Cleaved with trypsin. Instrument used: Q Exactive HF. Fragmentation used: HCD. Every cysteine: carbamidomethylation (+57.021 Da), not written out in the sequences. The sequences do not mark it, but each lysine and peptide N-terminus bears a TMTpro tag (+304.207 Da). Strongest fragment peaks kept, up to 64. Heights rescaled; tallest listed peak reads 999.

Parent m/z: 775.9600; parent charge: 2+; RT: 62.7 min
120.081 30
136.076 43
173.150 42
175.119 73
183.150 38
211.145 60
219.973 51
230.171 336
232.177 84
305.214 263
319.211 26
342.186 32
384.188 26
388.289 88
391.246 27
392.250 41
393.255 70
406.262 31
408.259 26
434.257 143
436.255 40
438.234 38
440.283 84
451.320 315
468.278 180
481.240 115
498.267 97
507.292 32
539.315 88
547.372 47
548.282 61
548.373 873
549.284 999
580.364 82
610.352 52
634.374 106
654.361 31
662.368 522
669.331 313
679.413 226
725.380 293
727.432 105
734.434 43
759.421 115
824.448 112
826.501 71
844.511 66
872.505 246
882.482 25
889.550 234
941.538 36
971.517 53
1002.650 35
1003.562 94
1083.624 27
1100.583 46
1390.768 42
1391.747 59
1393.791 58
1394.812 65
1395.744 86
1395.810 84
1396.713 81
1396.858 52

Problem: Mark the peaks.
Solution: 549.284: b(2), 548.373: y(2), 662.368: b(3), 451.320: y(1), 305.214: tag ion, 872.505: b(5), 889.550: y(5), 679.413: y(3), 434.257: b(1), 759.421: b(4), 634.374: a(3), 844.511: a(5), 211.145: int IP, 183.150: int IP-CO, 342.186: int PIM, 406.262: a(1)

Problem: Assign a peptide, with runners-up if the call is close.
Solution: EDIPIMPK (0.99)
Likely also present: YAADVFEK/2 at m/z 775.94, with 539.315: b(2), 580.364: y(2), 610.352: b(3), 725.380: b(4), 727.432: y(3), 824.448: b(5), 826.501: y(4), 971.517: b(6)